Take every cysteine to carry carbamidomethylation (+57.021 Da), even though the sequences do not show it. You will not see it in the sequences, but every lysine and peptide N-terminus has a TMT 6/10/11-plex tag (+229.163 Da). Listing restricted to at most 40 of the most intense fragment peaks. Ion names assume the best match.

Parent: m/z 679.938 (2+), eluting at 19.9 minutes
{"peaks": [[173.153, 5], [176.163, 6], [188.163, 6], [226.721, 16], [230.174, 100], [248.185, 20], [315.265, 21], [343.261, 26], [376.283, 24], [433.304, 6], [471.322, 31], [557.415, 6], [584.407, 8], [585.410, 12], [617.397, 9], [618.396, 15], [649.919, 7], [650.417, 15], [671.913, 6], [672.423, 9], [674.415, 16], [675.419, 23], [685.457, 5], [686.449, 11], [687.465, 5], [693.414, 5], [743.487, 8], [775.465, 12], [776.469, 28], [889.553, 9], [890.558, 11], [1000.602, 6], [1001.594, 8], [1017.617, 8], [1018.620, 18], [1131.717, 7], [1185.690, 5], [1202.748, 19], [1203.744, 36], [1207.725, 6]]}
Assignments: 376.28 y1 +K | 433.30 y2 +G | 617.40 y4 +PS | 674.42 y5 +G | 775.47 y6 +T | 343.26 b1 +I | 471.32 b2 +Q | 584.41 b3 +I | 685.46 b4 +T | 315.27 a1 | 230.17 cleaved tag
Peptide call: IQITGPSGK (99%)
Elemental formula: C55[13C]8H109N13[15N]2O17
Theoretical neutral mass: 1357.8335 Da
Matched intensity: 43%
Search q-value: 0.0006
Neutral mass: 1357.861 Da

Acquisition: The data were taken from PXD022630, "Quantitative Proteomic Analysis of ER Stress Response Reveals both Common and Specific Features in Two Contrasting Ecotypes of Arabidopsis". The specimen is from Arabidopsis thaliana. The sample: material: whole seedlings. The proteins underwent trypsin digestion. The fragmentation method was HCD, and the measurements were made on Q Exactive.